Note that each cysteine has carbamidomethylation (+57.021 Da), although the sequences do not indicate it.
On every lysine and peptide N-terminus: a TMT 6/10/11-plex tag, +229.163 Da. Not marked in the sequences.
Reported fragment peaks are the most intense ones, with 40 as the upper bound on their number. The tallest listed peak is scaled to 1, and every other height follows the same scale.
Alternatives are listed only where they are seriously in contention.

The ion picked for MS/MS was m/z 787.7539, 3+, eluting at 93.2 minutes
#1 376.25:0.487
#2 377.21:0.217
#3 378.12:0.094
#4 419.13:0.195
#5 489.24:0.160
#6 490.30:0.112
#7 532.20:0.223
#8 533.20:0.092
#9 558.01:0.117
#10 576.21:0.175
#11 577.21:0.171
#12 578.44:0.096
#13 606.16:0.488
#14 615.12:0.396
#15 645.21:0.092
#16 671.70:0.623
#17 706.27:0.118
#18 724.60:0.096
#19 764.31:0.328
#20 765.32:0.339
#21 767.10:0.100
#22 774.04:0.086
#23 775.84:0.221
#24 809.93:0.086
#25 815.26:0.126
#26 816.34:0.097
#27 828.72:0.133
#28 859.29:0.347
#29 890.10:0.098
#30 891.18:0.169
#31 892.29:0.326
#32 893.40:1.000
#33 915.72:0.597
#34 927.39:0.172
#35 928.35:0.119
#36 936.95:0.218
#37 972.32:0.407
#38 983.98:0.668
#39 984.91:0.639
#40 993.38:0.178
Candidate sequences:
  YSPPDCTPAQTVAVIIPFR	75%
  QYISAVQMYENCLRK	5%
Observed mass: 2360.240 Da
Annotated peaks (first sequence):
#1 376.25:0.487 = unknown
#2 377.21:0.217 = unknown
#3 378.12:0.094 = unknown
#4 419.13:0.195 = y(3)
#5 489.24:0.160 = unknown
#6 490.30:0.112 = unknown
#7 532.20:0.223 = y(4)
#8 533.20:0.092 = y(4) 13C
#9 558.01:0.117 = unknown
#10 576.21:0.175 = unknown
#11 577.21:0.171 = unknown
#12 578.44:0.096 = unknown
#13 606.16:0.488 = unknown
#14 615.12:0.396 = unknown
#15 645.21:0.092 = y(5)
#16 671.70:0.623 = unknown
#17 706.27:0.118 = unknown
#18 724.60:0.096 = b(11)²⁺
#19 764.31:0.328 = unknown
#20 765.32:0.339 = unknown
#21 767.10:0.100 = unknown
#22 774.04:0.086 = b(12)²⁺
#23 775.84:0.221 = unknown
#24 809.93:0.086 = unknown
#25 815.26:0.126 = y(7)
#26 816.34:0.097 = unknown
#27 828.72:0.133 = unknown
#28 859.29:0.347 = b(14)²⁺
#29 890.10:0.098 = unknown
#30 891.18:0.169 = unknown
#31 892.29:0.326 = unknown
#32 893.40:1.000 = y(16)²⁺
#33 915.72:0.597 = b(15)²⁺
#34 927.39:0.172 = unknown
#35 928.35:0.119 = unknown
#36 936.95:0.218 = unknown
#37 972.32:0.407 = b(16)²⁺
#38 983.98:0.668 = unknown
#39 984.91:0.639 = unknown
#40 993.38:0.178 = unknown

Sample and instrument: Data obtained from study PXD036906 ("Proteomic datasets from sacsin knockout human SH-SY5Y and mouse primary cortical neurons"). The sample analysed here came from Mus musculus. Protein digestion was performed with trypsin. Spectra were acquired by CID fragmentation. Expect fragment mass errors of up to 0.5 m/z.